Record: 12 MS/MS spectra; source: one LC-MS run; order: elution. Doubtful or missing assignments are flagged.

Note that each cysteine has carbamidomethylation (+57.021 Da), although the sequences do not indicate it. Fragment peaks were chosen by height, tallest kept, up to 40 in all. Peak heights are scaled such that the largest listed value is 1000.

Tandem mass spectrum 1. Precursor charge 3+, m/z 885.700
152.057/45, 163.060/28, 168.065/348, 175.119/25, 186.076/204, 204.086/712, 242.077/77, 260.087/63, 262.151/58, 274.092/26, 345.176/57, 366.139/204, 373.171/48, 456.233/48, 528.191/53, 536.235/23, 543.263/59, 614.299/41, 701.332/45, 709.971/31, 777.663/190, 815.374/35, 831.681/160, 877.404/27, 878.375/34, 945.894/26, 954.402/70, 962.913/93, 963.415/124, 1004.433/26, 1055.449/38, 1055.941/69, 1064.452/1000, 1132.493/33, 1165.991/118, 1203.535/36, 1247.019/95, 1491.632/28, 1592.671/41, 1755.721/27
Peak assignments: nothing assigned
First choice: unassigned
Neutral mass: 2654.078 Da

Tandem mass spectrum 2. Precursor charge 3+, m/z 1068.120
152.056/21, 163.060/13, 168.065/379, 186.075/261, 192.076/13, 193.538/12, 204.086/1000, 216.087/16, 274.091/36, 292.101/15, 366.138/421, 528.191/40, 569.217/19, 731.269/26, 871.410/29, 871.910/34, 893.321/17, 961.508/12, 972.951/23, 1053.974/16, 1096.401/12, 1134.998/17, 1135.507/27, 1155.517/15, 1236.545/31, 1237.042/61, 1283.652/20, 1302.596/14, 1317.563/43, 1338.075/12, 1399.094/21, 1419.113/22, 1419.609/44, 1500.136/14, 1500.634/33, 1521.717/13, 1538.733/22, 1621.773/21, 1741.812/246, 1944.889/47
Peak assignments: nothing assigned
First choice: not identified
Neutral mass: 3201.338 Da

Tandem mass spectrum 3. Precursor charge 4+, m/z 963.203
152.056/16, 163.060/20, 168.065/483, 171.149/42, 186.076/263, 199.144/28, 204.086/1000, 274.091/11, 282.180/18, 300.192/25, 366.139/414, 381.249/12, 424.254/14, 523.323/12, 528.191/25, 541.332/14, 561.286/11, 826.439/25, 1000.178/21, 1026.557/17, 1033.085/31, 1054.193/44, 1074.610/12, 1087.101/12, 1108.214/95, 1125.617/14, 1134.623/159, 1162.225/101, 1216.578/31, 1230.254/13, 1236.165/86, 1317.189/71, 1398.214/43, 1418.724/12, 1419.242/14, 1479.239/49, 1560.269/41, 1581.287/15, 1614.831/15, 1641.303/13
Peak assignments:
  168.065 HexNAc-2H2O oxonium
  171.149 a2
  186.076 HexNAc-H2O oxonium
  199.144 b2
  204.086 HexNAc oxonium
  282.180 b3-H2O
  300.192 b3
  366.139 HexHexNAc oxonium
  381.249 b4-H2O
  523.323 b6-H2O
  528.191 Hex2HexNAc oxonium
  541.332 b6
  561.286 y5
  826.439 y7
  1026.557 y9
  1033.085 Y0 2+
  1134.623 Y1 2+
  1236.165 Y2 2+
  1317.189 Y3 2+
  1398.214 Y4 2+
  1479.239 Y5 2+
First choice: VVTVAALGTN[Glycan:HexNAc4Hex6]ISIHKDEIGK, fairly high, 90%
Theoretical neutral mass: 3848.7923 Da; Explained intensity: 85%; Neutral mass: 3848.783 Da

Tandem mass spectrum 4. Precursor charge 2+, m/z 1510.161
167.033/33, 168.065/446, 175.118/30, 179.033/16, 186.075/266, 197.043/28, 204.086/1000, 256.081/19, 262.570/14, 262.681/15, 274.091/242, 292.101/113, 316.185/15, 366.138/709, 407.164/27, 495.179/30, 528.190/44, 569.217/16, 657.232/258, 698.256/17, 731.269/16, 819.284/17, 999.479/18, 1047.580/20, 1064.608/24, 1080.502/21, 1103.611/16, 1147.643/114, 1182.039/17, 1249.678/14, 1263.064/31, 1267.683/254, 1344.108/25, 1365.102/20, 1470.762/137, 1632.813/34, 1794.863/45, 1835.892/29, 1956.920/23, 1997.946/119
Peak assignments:
  168.065 HexNAc-2H2O oxonium
  175.118 y1
  186.075 HexNAc-H2O oxonium
  204.086 HexNAc oxonium
  274.091 NeuAc-H2O oxonium
  292.101 NeuAc oxonium
  316.185 b3
  366.138 HexHexNAc oxonium
  528.190 Hex2HexNAc oxonium
  657.232 HexHexNAcNeuAc oxonium
  1064.608 Y0
  1267.683 Y1
  1470.762 Y2
  1632.813 Y3
  1794.863 Y4
  1956.920 Y5
First choice: TLTLFN[Glycan:HexNAc5Hex4NeuAc1]VTR, fairly high, 90%
Theoretical neutral mass: 3018.3062 Da; Explained intensity: 84%; Neutral mass: 3018.307 Da

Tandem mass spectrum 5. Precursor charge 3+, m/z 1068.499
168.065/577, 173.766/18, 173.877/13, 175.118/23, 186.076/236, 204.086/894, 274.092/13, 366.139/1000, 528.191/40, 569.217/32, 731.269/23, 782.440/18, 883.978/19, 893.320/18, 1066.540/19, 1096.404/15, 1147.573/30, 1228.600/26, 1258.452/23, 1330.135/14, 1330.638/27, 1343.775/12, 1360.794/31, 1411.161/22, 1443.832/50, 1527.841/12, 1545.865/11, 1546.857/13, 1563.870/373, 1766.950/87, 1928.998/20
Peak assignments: nothing assigned
First choice: unassigned
Neutral mass: 3202.475 Da

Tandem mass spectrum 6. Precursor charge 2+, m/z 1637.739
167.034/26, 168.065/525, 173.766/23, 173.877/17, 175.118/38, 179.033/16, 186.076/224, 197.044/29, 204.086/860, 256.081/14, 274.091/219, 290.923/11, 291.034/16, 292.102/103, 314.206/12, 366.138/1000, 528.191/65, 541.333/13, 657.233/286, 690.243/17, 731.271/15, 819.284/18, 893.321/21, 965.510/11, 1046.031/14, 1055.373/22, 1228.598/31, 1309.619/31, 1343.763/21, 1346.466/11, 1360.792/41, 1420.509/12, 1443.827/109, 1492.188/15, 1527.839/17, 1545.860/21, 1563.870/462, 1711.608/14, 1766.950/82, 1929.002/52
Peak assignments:
  168.065 HexNAc-2H2O oxonium
  175.118 y1
  186.076 HexNAc-H2O oxonium
  204.086 HexNAc oxonium
  274.091 NeuAc-H2O oxonium
  292.102 NeuAc oxonium
  314.206 b3
  366.138 HexHexNAc oxonium
  528.191 Hex2HexNAc oxonium
  541.333 b5
  657.233 HexHexNAcNeuAc oxonium
  1046.031 Y4 2+
  1360.792 Y0
  1563.870 Y1
  1766.950 Y2
  1929.002 Y3
First choice: VITVQVAN[Glycan:HexNAc4Hex5NeuAc1]FTLR, fairly high, 90%
Theoretical neutral mass: 3273.4645 Da; Explained intensity: 88%; Neutral mass: 3273.463 Da

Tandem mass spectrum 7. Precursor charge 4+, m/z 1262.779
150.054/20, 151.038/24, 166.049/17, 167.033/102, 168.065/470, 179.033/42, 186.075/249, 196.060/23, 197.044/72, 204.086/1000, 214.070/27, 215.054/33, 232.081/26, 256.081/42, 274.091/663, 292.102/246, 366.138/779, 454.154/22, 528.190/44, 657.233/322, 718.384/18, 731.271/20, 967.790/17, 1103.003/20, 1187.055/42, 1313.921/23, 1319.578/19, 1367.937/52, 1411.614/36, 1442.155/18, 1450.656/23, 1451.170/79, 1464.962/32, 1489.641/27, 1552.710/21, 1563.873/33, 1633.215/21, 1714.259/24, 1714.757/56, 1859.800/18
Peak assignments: nothing assigned
First choice: none found
Neutral mass: 5047.087 Da

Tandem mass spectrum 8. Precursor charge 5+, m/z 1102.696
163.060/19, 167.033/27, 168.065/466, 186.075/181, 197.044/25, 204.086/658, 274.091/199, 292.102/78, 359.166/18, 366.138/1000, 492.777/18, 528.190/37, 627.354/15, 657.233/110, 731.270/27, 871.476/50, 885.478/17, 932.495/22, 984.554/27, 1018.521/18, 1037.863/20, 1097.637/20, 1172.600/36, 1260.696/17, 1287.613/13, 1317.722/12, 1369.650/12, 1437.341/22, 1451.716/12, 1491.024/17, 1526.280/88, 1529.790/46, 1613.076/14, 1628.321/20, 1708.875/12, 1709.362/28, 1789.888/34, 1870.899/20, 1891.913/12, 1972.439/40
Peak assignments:
  168.065 HexNAc-2H2O oxonium
  186.075 HexNAc-H2O oxonium
  204.086 HexNAc oxonium
  359.166 b3
  366.138 HexHexNAc oxonium
  492.777 b9 2+
  528.190 Hex2HexNAc oxonium
  885.478 b8
  984.554 b9
  1097.637 b10
  1260.696 b11
  1317.722 b12
  1526.280 Y1 2+
  1529.790 b14
  1708.875 Y3 2+
  1789.888 Y4 2+
  1870.899 Y5 2+
First choice: RSDSVILNVLYGPDAPTISPLNTSYR with an N-glycan of about 2661 Da, composition not settled, fairly high, 90%
Neutral mass: 5508.444 Da

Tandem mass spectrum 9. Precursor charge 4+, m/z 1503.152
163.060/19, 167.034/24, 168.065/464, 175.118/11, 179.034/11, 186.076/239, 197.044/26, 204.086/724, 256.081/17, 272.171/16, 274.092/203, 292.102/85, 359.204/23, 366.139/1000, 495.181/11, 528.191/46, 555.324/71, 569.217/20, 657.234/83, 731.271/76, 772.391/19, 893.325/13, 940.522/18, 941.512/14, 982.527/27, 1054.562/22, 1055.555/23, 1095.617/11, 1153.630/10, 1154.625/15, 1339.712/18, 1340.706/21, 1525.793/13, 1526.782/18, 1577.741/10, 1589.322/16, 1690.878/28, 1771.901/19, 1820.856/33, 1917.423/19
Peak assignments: nothing assigned
First choice: no confident match
Neutral mass: 6008.579 Da

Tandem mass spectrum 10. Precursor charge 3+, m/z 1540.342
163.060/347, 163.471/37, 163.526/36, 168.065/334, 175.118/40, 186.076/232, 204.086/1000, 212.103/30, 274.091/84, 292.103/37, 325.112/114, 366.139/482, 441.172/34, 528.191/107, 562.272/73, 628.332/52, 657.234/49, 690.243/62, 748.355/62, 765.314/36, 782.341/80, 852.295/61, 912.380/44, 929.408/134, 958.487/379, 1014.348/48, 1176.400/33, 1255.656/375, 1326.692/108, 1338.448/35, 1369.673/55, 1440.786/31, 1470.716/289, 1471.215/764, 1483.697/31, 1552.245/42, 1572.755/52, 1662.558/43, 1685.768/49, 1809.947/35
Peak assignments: nothing assigned
First choice: no confident match
Neutral mass: 4618.004 Da

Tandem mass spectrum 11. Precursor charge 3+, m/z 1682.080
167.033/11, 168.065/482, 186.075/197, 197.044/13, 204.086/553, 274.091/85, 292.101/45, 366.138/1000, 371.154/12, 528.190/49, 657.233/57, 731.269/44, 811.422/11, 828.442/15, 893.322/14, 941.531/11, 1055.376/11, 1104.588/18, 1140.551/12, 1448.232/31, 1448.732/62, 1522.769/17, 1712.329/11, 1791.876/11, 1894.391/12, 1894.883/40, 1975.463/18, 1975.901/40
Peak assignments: nothing assigned
First choice: unassigned
Neutral mass: 5043.218 Da

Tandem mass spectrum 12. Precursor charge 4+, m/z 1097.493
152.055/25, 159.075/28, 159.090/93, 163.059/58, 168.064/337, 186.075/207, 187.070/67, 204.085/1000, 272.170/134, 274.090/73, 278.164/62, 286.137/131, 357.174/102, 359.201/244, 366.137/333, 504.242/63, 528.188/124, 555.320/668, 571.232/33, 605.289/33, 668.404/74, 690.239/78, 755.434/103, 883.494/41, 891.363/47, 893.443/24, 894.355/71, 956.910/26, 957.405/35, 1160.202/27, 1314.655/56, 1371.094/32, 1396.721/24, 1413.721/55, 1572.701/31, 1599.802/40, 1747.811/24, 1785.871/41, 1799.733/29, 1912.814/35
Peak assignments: nothing assigned
First choice: none found
Neutral mass: 4385.943 Da

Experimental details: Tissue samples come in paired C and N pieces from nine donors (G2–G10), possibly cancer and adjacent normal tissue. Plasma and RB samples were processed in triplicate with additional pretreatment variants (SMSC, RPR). Peptides were generated by digestion with trypsin. The technique used to fragment the peptides was HCD.